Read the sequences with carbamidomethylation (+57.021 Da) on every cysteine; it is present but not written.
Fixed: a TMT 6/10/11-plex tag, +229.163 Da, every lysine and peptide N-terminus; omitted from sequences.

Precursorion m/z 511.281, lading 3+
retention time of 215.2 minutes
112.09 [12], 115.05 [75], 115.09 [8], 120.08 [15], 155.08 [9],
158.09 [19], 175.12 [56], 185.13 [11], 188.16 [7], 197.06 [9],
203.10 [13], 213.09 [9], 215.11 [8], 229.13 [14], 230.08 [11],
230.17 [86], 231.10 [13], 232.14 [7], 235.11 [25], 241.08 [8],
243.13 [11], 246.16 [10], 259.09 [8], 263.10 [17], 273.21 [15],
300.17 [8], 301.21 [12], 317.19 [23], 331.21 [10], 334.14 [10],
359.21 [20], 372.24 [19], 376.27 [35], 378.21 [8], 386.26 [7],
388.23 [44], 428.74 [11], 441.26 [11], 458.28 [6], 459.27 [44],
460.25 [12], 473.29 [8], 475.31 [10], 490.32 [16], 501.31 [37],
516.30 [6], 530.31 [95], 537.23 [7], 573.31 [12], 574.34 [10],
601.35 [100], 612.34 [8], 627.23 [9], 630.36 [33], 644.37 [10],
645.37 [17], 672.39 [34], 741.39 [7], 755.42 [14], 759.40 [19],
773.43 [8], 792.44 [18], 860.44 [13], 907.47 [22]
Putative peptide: AASAAATEELAAAR, probability 99%
Modified residues: only the fixed ones
Elemental formula: C61[13C]4H111N18[15N]O23
Monoisotopic mass: 1530.8205 Da
Explained intensity: 64%
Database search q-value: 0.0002
Protein match: Uncharacterized protein (CHLRE_18g749797v5, A0A2K3CNK3)
Location: 696-709
Taxon: Chlamydomonas reinhardtii
Peak annotations:
Imm-R-NH3 112.09
y(1)-NH3+ 158.09
y(1)+ 175.12
LA internal 185.13
TE-CO internal 203.10
TE-H2O internal 213.09
y(2)-NH3+ 229.13
tag ion 230.17
TE internal 231.10
EE-H2O internal 241.08
EL internal 243.13
y(2)+ 246.16
EE internal 259.09
a(1)+ 273.21
y(3)-NH3+ 300.17
b(1)+ 301.21
y(3)+ 317.19
b(2)+ 372.24
y(4)+ 388.23
b(3)-H2O+ 441.26
b(3)+ 459.27
y(5)+ 501.31
b(4)+ 530.31
b(5)+ 601.35
y(6)-H2O+ 612.34
y(6)+ 630.36
b(6)+ 672.39
y(7)-H2O+ 741.39
b(7)-H2O+ 755.42
y(7)+ 759.40
b(7)+ 773.43
y(8)+ 860.44

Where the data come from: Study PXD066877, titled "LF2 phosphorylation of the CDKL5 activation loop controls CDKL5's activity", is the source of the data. In terms of species, the sample is from Chlamydomonas reinhardtii. Conditions of this sample: method: TMT 6-plex, Q Exactive Plus. Proteins were digested with trypsin. Frag. method: HCD.